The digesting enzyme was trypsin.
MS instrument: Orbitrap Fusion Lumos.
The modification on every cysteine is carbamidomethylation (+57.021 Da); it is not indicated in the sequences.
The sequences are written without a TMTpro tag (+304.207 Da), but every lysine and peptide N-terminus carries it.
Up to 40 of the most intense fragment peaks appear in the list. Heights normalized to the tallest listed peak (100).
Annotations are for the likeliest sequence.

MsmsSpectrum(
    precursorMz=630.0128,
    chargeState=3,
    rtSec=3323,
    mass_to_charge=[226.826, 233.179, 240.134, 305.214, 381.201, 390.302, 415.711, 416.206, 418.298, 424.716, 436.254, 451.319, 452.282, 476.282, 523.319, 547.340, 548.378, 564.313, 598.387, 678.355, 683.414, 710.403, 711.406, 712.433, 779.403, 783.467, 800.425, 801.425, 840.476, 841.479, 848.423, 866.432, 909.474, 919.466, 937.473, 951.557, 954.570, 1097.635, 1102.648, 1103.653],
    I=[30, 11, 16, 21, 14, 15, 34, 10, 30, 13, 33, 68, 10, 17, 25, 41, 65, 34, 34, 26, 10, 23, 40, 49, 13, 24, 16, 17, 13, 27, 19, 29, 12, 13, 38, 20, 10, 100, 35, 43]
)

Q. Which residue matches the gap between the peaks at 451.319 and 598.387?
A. The residue mass of phenylalanine (F) is 147.068, which matches the gap of 147.068.

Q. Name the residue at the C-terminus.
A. The residue is lysine (K).

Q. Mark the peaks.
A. 451.319 -> y1 +K | 598.387 -> y2 +F | 712.433 -> y3 +N | 783.467 -> y4 +A | 951.557 -> y6 +PA | 476.282 -> y6 2+ | 436.254 -> b1 +M | 564.313 -> b2 +Q | 678.355 -> b3 +N | 779.403 -> b4 +T | 866.432 -> b5 +S | 937.473 -> b6 +A | 848.423 -> b5-H2O | 919.466 -> b6-H2O | 909.474 -> a6 | 240.134 -> int. APA | 305.214 -> cleaved tag

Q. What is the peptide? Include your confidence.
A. MQNTSAPAANFK
Probability: 99%

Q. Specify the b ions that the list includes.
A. b1, b2, b3, b4, b5 and b6.

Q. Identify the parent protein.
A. DUF306 domain-containing protein (Bd2650, Q6MJW6), residues 1 to 12.

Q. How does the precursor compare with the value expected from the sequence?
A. With a calculated m/z of 630.0129, the error comes to -0.2 ppm.